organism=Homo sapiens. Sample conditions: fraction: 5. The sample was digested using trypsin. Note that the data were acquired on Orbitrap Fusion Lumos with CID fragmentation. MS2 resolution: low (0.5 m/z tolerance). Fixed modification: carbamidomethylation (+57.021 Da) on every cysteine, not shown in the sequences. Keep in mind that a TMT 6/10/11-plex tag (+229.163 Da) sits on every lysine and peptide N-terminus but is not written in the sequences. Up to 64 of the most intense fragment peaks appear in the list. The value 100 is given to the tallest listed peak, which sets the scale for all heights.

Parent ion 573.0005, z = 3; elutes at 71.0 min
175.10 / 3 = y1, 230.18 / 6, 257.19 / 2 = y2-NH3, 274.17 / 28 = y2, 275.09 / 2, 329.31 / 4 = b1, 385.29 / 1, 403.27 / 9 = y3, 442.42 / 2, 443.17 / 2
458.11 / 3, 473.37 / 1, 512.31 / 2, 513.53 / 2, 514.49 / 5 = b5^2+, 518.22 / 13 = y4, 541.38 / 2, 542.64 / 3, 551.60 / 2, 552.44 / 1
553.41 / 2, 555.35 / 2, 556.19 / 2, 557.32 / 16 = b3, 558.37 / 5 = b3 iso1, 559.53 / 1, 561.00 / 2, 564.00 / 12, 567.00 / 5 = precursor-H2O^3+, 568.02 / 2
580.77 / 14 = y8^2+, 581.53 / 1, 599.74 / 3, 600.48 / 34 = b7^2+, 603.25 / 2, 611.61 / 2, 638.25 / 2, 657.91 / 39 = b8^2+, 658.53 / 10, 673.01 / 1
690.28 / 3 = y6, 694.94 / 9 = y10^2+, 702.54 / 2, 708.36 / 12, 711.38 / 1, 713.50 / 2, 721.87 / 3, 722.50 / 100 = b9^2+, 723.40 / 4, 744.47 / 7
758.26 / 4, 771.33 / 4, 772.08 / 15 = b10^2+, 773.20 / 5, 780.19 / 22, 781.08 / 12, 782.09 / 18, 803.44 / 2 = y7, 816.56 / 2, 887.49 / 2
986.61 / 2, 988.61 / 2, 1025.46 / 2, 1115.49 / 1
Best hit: VLDKLGDDEVR (confidence 99%)
Formula: C69[13C]8H131N17[15N]2O24; Calculated mass: 1715.9823 Da; Bonds covered: 8 of 10; Protein match: Caprin-1 (CAPRIN1, Q14444); Order not shown by the fragments: L2-D3, G6-D7